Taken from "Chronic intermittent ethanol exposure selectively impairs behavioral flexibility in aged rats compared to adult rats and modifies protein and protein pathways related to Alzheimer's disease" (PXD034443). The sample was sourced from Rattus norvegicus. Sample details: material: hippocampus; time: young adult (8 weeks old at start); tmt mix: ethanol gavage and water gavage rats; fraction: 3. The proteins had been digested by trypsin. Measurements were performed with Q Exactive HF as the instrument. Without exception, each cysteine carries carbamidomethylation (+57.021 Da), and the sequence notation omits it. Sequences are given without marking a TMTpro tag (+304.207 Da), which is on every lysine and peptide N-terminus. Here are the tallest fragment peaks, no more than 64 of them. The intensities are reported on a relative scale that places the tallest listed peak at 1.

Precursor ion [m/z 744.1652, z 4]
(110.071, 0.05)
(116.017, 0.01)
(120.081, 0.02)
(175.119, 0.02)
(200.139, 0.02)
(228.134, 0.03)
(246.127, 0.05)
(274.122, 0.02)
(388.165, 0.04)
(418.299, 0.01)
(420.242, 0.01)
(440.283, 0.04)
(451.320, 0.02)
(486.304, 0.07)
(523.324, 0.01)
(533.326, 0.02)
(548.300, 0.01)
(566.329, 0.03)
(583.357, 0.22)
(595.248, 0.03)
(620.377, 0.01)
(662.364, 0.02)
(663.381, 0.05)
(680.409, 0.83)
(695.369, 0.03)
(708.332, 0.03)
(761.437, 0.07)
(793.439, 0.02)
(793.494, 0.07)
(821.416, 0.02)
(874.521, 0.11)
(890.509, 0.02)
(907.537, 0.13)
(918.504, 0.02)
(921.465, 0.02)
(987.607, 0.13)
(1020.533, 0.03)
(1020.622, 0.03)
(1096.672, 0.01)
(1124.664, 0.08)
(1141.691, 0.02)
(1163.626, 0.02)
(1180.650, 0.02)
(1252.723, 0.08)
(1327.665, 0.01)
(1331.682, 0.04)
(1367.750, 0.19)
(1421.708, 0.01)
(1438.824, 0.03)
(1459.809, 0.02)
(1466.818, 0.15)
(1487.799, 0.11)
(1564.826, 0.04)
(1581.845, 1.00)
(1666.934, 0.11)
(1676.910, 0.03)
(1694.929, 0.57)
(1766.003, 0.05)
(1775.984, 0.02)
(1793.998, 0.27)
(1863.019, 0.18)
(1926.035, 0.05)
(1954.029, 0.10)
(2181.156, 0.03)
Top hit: IDEVLLHQDVDLVCINLPPPLTR
Match probability: 0.99
Modifications: only the fixed ones | Chemical formula: C127[13C]7H222N32[15N]2O39S | Precursor error: -0.4 ppm | Precursor neutral mass: 2972.632 Da | Stretches of unproven order: P20-T22
Fragment matches: 175.119 = y1, 486.304 = y4, 583.357 = y5, 680.409 = y6, 793.494 = y7, 907.537 = y8, 1020.622 = y9, 1180.650 = y10, 418.299 = b1, 533.326 = b2, 662.364 = b3, 761.437 = b4, 874.521 = b5, 987.607 = b6, 1124.664 = b7, 1252.723 = b8, 1367.750 = b9, 1466.818 = b10, 1581.845 = b11, 1694.929 = b12, 1793.998 = b13, 1954.029 = b14, 2181.156 = b16, 566.329 = y5-NH3, 663.381 = y6-NH3, 890.509 = y8-NH3, 1163.626 = y10-NH3, 1564.826 = b11-NH3, 1676.910 = b12-H2O, 1775.984 = b13-H2O, 1096.672 = a7, 1438.824 = a10, 1666.934 = a12, 1766.003 = a13, 1926.035 = a14, 200.139 = internal IN-CO, 228.134 = internal IN, 246.127 = internal CI-CO, 274.122 = internal CI, 388.165 = internal CIN, 110.071 = imm. H